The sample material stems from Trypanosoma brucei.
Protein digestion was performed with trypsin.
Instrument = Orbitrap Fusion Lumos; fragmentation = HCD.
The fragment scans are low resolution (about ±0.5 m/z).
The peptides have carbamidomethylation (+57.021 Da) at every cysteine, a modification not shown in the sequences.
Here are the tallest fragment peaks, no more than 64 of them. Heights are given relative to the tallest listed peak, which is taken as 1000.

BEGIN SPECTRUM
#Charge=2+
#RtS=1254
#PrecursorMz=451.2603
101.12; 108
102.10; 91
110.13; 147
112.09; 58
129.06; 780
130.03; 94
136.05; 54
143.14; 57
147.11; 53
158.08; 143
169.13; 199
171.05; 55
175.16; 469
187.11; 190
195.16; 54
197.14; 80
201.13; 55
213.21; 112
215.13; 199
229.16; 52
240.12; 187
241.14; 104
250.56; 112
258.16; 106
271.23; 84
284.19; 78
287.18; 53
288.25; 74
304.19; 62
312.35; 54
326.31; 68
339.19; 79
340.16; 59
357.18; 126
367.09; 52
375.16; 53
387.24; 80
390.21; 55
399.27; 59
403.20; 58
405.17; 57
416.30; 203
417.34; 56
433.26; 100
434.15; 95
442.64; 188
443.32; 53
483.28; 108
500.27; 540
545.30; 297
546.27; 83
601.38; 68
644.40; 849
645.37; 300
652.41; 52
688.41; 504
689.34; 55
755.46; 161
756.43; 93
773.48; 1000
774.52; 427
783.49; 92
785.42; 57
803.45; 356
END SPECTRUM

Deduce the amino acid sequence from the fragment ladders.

Charge 2+ and m/z 451.2603 put the neutral mass of the precursor at 900.506 Da.

y ladder as read from the C-terminus, with water plus a proton (19.018) as the base:
y1 175.16: +156.14 = R
y2 288.25: +113.09 = L/I
y3 416.30: +128.05 = K/Q
y4 545.30: +129.00 = E
y5 644.40: +99.10 = V
y6 773.48: +129.08 = E
Delta (MH+ - last y): 128.03 = K/Q

The b series goes from the N-terminus, and its starting value is a proton (1.007):
b2 258.16: +257.15 = perhaps A + W, or C(+57.02) + P, or E + K/Q, or R + T (order unknown)
b3 357.18: +99.02 = V

Matched peptide: KEVEQLR. Calculated mass: 900.503 Da. Caveat: nothing in these steps tells L from I or K from Q.

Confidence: 99%
Labelled peaks:
773.48	y6
644.40	y5
175.16	y1
774.52	y6 iso1
645.37	y5 iso1
545.30	y4
416.30	y3
240.12	b2-H2O
755.46	y6-H2O
158.08	y1-NH3
357.18	b3
101.12	a1
258.16	b2
271.23	y2-NH3
546.27	y4 iso1
387.24	y6²⁺
339.19	b3-H2O
288.25	y2
399.27	y3-NH3
417.34	y3 iso1